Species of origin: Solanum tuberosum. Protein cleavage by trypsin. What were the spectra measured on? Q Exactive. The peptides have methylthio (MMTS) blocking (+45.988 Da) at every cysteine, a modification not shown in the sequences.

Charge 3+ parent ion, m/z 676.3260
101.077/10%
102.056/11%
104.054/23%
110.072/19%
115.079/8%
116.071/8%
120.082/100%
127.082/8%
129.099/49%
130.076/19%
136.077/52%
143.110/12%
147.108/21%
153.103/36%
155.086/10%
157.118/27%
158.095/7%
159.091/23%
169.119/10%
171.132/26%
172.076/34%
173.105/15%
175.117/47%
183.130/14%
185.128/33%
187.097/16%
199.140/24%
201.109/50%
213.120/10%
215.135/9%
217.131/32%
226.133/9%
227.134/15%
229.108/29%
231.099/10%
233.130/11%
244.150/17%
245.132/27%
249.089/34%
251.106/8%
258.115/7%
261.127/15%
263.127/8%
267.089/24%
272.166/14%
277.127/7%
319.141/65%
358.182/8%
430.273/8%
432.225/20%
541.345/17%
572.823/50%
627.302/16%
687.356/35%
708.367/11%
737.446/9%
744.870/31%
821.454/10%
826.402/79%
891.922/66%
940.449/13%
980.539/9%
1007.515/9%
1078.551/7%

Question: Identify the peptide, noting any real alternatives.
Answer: FPMYDNDFGWGRPVAVR (0.99)

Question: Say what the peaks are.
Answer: 104.05 = immonium M | 120.08 = immonium F | 136.08 = immonium Y | 159.09 = immonium W | 175.12 = y1 | 217.13 = a2 | 541.35 = y5 | 572.82 = y10^2+ | 627.30 = y16^3+ | 687.36 = y12^2+ | 737.45 = y7-NH3 | 744.87 = y13^2+ | 826.40 = y14^2+ | 891.92 = y15^2+ | 940.45 = y16^2+ | 980.54 = y9-NH3